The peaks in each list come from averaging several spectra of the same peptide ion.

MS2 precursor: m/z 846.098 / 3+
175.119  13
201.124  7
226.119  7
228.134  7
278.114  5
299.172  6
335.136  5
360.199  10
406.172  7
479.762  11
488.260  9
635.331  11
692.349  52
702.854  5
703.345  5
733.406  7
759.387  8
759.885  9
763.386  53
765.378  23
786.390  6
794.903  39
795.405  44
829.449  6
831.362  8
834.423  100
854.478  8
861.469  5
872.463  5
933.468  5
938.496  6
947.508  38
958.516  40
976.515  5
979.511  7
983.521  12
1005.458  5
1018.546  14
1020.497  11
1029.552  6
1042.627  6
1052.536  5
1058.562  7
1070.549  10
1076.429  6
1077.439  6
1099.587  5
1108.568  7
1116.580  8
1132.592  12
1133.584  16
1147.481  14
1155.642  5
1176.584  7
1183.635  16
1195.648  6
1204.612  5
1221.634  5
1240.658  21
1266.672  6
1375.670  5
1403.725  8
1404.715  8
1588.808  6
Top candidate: LADIGRVEESLGYN[+0.9840]AIAAGFQGQR (high)
Calculated monoisotopic mass: 2535.2718 Da
Bond coverage: 16 of 23
From protein: L-fucose isomerase (fucI, P69922)
Species: Escherichia coli
Order taken from the database: L1-A2, D3-E8, G22-Q23
Fragment assignments: 834.423 y_8 | 763.386 y_7 | 692.349 y_6 | 795.405 b_15++ | 947.508 y_9 | 1240.658 b_12 | 1183.635 b_11 | 1133.584 y_11 | 1018.546 y_10 | 175.119 y_1 | 983.521 b_9 | 635.331 y_5 | 1070.549 b_10 | 360.199 y_3 | 488.260 y_4 | 759.885 b_14++ | 1404.715 b_13 isotope | 1403.725 b_13 | 854.478 b_8 | 1176.584 y_22++ | 201.124 int SL | 1108.568 b_22-H2O++ | 786.390 b_15-H2O++ | 1052.536 b_10-H2O | 1155.642 a_11

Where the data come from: The sample was sourced from Escherichia coli. Ion dissociation was performed by HCD.